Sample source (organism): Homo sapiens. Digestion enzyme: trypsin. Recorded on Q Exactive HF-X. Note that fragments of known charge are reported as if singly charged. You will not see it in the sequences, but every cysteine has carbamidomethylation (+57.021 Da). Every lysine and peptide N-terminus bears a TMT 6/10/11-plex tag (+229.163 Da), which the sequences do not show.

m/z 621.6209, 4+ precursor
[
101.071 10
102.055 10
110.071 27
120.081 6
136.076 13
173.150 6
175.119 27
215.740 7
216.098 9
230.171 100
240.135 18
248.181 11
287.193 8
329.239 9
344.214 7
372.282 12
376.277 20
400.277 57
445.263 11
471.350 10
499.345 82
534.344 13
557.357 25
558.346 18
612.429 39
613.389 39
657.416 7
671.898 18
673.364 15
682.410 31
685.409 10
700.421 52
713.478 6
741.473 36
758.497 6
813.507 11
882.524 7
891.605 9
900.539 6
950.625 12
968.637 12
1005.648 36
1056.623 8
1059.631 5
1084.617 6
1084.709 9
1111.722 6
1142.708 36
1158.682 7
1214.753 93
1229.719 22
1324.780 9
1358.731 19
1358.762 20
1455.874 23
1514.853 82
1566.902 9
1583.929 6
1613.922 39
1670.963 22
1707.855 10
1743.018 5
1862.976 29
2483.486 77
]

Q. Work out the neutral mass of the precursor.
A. That works out to 2482.454 Da: (m/z − 1.00728) × 4.

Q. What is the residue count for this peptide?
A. Its length is 17 residues.

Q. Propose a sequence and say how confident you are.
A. VAVNSLSQLEAHNKGTK
Confidence: 99%

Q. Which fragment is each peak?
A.
* 230.171 = tag ion
* 499.345 = b3
* 400.277 = b2
* 700.421 = b5
* 613.389 = b4
* 1142.708 = y6
* 1005.648 = y5
* 682.410 = b5-H2O
* 110.071 = imm(H)
* 1455.874 = y9
* 1670.963 = y11
* 376.277 = y1
* 671.898 = y8(2+)
* 534.344 = y3
* 372.282 = a2
* 813.507 = b6
* 102.055 = imm(E)
* 471.350 = a3
* 101.071 = imm(Q)
* 1566.902 = y10-NH3
* 891.605 = y4
* 1324.780 = y8-H2O
* 329.239 = b1
* 882.524 = b7-H2O
* 900.539 = b7
* 1583.929 = y10

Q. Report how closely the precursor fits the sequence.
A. The theoretical m/z is 621.6192, which gives an error of +2.8 ppm.

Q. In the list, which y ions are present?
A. y1, y3, y4, y5, y6, y8, y9, y10 and y11.